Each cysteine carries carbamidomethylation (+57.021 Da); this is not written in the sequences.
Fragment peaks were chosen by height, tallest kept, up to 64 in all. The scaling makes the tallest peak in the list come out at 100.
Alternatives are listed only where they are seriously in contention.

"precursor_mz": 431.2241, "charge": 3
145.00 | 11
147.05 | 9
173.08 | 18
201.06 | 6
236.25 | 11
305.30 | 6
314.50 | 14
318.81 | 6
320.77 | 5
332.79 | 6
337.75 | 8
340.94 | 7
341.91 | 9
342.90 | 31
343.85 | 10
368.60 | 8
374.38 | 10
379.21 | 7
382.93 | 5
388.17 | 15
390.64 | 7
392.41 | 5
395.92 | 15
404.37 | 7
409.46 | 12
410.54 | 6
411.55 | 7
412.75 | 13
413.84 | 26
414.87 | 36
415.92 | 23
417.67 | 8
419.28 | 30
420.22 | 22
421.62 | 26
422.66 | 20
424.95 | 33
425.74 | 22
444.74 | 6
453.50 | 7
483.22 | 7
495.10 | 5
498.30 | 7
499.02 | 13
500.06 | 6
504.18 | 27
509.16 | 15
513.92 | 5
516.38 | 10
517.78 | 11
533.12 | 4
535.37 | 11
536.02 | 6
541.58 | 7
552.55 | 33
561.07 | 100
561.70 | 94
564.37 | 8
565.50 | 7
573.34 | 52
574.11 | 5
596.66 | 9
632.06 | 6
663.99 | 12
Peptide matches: {"KQEIEEM(+15.99)LQK": 0.99}
Modifications: oxidation on M7 | Formula: C54H94N14O20S | Calculated monoisotopic mass: 1290.6490 Da | Error: +1.2 ppm | Matched intensity: 18% | Order not shown by the fragments: K1-E3, M7-Q9
Fragment ions:
m/z 147.05: y1
m/z 663.99: y5
m/z 453.50: y7^2+
m/z 499.02: b4
m/z 314.50: b5^2+
m/z 379.21: b6^2+
m/z 573.34: b9^2+
m/z 388.17: y3 or y6-18^2+
m/z 509.16: b8^2+ or y8-18^2+
m/z 424.95: prec-18^3+
m/z 500.06: b4 13C

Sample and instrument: Proteolysis: trypsin. The experiment used CID for fragmentation. Fragment m/z values are accurate only to about 0.5.